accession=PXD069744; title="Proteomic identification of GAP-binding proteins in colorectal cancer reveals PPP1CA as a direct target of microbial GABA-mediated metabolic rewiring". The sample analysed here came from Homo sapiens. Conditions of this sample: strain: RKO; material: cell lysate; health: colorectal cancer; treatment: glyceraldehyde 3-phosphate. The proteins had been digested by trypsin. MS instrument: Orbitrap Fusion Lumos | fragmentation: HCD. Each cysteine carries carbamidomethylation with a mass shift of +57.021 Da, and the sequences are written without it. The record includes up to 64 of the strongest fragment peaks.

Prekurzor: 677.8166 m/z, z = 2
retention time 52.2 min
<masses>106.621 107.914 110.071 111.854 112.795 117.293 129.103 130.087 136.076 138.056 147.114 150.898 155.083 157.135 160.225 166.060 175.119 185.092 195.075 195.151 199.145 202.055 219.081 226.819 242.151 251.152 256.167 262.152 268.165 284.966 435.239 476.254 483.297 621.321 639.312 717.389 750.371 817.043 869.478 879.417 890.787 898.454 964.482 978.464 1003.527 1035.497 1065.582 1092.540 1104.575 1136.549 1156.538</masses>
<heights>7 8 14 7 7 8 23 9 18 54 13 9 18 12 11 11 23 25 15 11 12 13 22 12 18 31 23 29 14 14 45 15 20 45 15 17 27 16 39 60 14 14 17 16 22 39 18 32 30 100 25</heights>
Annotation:
ion	m/z
imm. Y	136.076
b2-CH4SO	155.083
y1	175.119
b2	219.081
y3	435.239
y4	621.321
y5	750.371
y6	879.417
y7	978.464
y8	1035.497
y9	1136.549
Possible peptides: {"AM(ox)TGVEQ(deam)WPYR": "confident"}
Modifications: oxidation on M2 and deamidation on Q7 | Molecular formula: C60H87N15O19S | Calculated monoisotopic mass: 1353.6023 Da | Intensity explained: 37% | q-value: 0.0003 | Source protein: T-complex protein 1 subunit gamma (CCT3, P49368) | Residues: 428-438 | Precursor neutral mass: 1353.619 Da